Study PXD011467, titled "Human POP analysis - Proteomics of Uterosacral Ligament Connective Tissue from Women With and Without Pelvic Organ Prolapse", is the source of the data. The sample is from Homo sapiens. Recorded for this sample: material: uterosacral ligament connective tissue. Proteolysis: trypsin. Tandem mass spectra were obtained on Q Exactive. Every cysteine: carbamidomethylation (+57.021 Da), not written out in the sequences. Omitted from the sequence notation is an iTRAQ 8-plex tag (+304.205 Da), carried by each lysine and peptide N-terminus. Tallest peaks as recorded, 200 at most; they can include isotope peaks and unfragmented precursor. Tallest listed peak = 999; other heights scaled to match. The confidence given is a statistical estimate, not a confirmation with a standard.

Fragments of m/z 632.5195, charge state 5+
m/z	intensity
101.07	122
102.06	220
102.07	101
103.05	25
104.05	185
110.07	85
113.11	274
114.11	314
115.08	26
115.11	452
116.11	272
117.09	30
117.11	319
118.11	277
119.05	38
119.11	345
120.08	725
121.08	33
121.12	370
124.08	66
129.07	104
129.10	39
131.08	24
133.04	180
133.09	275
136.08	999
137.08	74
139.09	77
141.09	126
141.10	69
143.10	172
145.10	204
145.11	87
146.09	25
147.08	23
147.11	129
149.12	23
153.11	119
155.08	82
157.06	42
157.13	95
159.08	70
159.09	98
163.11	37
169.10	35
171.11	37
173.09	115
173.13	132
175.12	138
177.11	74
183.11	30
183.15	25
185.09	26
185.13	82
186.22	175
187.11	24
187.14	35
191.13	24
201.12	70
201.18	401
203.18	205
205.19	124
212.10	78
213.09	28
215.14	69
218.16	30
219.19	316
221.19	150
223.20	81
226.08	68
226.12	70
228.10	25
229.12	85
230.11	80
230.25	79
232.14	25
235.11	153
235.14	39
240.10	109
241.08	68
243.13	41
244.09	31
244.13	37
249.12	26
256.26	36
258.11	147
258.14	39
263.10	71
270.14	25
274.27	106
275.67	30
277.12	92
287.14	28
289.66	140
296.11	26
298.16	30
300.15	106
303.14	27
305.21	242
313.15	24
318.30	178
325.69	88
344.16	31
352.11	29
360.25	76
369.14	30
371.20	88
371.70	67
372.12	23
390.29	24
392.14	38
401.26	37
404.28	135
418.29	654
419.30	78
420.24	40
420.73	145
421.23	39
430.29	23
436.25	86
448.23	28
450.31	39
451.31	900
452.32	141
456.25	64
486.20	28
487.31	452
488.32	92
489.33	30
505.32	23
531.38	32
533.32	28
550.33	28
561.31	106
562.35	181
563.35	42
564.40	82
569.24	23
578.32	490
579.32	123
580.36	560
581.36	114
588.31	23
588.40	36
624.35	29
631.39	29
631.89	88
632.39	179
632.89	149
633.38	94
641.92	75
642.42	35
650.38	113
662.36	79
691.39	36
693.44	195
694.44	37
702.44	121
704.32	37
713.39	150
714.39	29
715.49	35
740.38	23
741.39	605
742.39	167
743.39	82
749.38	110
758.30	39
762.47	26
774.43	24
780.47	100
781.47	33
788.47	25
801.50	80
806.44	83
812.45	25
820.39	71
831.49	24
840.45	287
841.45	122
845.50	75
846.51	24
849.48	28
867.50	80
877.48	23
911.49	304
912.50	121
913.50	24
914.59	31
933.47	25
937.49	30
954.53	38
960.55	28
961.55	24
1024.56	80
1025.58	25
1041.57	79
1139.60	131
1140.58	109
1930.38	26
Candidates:
* LCYVALDFEQEMATAASSSSLEK (99%)
PTMs: only the fixed ones | Chemical formula: C123[13C]14H220N32[15N]2O46S2 | Error: -5.1 ppm | Explained intensity: 49% | Backbone bonds with an ion: 14 of 22 | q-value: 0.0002 | Observed mass: 3157.561 Da | Order not shown by the fragments: F8-A16
Fragment matches:
imm Q 101.07
imm E 102.06
imm M 104.05
reporter 113.11
reporter 114.11
reporter 115.11
reporter 116.11
reporter 117.11
reporter 118.11
reporter 119.11
reporter 121.12
imm C(cam) 133.04
imm Y 136.08
imm Y isotope 137.08
AAS-H2O internal 212.10
ATA-H2O internal 226.12
AAS internal 230.11
ATA internal 244.13
ALD internal 300.15
cleaved tag 305.21
DFE internal 392.14
b1 418.29
b1 isotope 419.30
y1 451.31
y1 isotope 452.32
a2 550.33
y2-H2O 562.35
y2-H2O isotope 563.35
b2 578.32
b2 isotope 579.32
y2 580.36
y2 isotope 581.36
y3 693.44
y3 isotope 694.44
a3 713.39
b3 741.39
b3 isotope 742.39
b3 2nd isotope 743.39
y4-H2O 762.47
y4 780.47
y4 isotope 781.47
b4 840.45
b4 isotope 841.45
y5-H2O 849.48
y5 867.50
b5 911.49
b5 isotope 912.50
b5 2nd isotope 913.50
y6 954.53
b6 1024.56
y7 1041.57
b7 1139.60